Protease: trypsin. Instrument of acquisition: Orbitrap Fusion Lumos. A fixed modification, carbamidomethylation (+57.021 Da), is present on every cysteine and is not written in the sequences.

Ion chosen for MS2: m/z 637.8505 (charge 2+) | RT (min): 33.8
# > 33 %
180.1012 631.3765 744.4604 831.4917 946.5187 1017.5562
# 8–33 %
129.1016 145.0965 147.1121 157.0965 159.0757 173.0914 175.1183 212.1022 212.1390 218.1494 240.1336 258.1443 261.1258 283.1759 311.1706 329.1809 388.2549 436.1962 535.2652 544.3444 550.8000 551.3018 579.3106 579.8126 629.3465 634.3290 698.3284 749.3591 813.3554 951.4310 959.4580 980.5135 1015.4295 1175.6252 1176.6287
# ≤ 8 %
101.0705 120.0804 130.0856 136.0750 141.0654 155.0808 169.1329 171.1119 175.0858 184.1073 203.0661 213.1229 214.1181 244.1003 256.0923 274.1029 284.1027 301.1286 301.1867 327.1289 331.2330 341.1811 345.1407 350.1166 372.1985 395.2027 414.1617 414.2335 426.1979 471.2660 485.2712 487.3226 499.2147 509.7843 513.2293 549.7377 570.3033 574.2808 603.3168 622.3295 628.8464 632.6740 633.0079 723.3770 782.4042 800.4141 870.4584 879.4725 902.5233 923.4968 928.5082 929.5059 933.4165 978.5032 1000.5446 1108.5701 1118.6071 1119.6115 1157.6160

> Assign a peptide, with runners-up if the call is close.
{"VGTAN[+0.9840]SISGVGLAK": "firm, 99%"}

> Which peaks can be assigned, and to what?
ion	m/z
y1	147.1121
y2	218.1494
y3	331.2330
y4	388.2549
y5	487.3226
y6	544.3444
y7	631.3765
y8	744.4604
y9	831.4917
y10	946.5187
y11	1017.5562
y12	1118.6071
y13	1175.6252
b2	157.0965
b3	258.1443
b4	329.1809
y1-NH3	130.0856
y10-H2O	928.5082
y12-H2O²⁺	550.8000
y13-H2O	1157.6160
y13-H2O²⁺	579.3106
b3-H2O	240.1336
b4-H2O	311.1706
b5-H2O	426.1979
b6-H2O	513.2293
a2	129.1016
a4	301.1867
prec-H2O²⁺	628.8464
internal-GT-H2O	141.0654
internal-TA-CO	145.0965
internal-TA-H2O	155.0808
internal-GT	159.0757
internal-GL	171.1119
internal-TA	173.0914
internal-N[+0.9840]S	203.0661
internal-GVG	214.1181
internal-AN[+0.9840]S-H2O	256.0923
internal-AN[+0.9840]S	274.1029
internal-GTAN[+0.9840]	345.1407
y12-H2O²⁺ M+1	551.3018
y10-H2O M+1	929.5059
y12 M+1	1119.6115
y13 M+1	1176.6287

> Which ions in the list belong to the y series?
y1, y2, y3, y4, y5, y6, y7, y8, y9, y10, y11, y12 and y13.